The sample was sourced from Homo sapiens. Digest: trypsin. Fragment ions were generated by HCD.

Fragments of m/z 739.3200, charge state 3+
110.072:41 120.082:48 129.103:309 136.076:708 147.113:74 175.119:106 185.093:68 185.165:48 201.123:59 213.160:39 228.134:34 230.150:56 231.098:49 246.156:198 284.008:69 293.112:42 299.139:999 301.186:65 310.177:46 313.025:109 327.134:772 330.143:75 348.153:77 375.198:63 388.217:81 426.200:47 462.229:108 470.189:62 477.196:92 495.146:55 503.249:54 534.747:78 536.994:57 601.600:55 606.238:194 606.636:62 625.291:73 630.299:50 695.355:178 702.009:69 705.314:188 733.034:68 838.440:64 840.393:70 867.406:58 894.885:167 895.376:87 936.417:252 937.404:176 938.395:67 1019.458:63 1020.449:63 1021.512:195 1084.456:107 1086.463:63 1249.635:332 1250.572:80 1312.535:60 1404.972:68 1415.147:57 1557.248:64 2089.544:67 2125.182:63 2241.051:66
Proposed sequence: YYVPSYEEVMN(deam)TNYSEAR 85%; or YYVPSYEEVMNTN(deam)YSEAR 10%
Mods: deamidation on N11 | Formula: C98H138N22O35S | Precursor mass error: -1.5 ppm | Explained intensity: 55% | From protein: Transmembrane protein 51 (TMEM51, Q9NW97) | Location: 129-146 | Residues the ladder does not order: P4-V9, M10-N11, T12-N13
Annotated peaks, taking the likeliest candidate: 299.139: a2+; 327.134: b2+; 136.076: imm Y; 936.417: y16-H2O++; 246.156: y2+; 606.238: int. PSYEE; 705.314: int. PSYEEV; 937.404: y8-H2O+; 462.229: y4+; 175.119: y1+; 477.196: int. PSYE; 348.153: int. PSY; 330.143: int. PSY-H2O; 625.291: y5+; 840.393: y7+; 185.093: int. PS; 938.395: y8-NH3+; 375.198: y3+; 1086.463: y9+; 426.200: b3+; 293.112: int. YE